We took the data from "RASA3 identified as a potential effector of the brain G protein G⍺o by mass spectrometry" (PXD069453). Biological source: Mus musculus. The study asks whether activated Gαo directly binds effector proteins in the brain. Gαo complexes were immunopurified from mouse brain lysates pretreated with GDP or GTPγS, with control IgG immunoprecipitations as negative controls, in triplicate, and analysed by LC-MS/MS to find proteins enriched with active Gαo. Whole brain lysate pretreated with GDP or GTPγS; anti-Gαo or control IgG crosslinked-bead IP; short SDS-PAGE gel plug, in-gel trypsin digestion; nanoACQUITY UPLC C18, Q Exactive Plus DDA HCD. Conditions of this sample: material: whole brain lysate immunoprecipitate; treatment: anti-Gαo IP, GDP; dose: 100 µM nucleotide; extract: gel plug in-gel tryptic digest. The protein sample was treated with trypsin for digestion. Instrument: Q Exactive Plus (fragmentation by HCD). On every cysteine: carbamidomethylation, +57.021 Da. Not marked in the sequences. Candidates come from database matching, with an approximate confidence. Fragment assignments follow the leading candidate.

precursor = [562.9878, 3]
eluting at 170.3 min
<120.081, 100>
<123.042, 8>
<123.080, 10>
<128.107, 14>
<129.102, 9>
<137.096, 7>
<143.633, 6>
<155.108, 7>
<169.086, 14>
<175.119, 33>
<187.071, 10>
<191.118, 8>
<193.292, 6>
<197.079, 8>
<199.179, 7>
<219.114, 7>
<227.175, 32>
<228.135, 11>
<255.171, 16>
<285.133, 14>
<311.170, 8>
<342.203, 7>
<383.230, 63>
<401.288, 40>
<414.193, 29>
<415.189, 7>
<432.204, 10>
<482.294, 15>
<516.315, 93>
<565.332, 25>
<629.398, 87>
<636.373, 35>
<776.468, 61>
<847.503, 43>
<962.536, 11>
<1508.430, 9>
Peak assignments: 175.12 y1 +R; 401.29 y3 +LI; 516.32 y4 +D; 629.40 y5 +L; 776.47 y6 +F; 847.50 y7 +A; 962.54 y8 +D; 255.17 b2 +[Acetyl]-IV; 383.23 b3 +Q; 482.29 b4 +V; 565.33 b5-H2O; 636.37 b6-H2O; 128.11 a1; 227.18 a2; 187.07 int. AD; 191.12 int. AF-CO; 219.11 int. AF; 228.14 int. VQ; 342.20 int. LDL; 120.08 F immonium
Sequence: [Acetyl]-IVQVTAADAFLDLIR
How sure: high, 90%
PTMs: acetylation on the N-terminus
Calculated mass: 1685.9352 Da
Share of listed intensity explained: 82%
Bond coverage: 10 of 14
Protein: Excitatory amino acid transporter 1 (Slc1a3, P56564)
Organism: Mus musculus